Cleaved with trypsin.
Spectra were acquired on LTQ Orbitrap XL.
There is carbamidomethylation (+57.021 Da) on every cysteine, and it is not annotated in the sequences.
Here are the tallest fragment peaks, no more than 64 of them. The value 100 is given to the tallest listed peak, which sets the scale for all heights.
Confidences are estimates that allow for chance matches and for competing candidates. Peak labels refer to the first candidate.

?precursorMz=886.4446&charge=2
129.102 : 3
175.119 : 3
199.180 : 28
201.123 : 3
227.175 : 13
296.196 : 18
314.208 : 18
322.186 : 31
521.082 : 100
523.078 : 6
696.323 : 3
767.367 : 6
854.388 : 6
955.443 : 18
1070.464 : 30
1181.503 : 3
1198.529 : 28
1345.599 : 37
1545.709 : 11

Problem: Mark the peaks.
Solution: [(175.119, "y1"), (322.186, "y2"), (696.323, "y6"), (767.367, "y7"), (854.388, "y8"), (955.443, "y9"), (1070.464, "y10"), (1198.529, "y11"), (1345.599, "y12"), (1545.709, "y14"), (227.175, "b2"), (314.208, "b3"), (1181.503, "y11-NH3"), (296.196, "b3-H2O"), (199.180, "a2"), (201.123, "int(IS)")]

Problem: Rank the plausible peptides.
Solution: LISLFQDTSATTGDFR
How sure: confident

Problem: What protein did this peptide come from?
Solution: aminodeoxychorismate synthase (pabB, Q88KG1), residues 155 to 170.

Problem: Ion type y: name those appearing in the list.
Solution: y1, y2, y6, y7, y8, y9, y10, y11, y12 and y14.

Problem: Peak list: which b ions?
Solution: b2 and b3.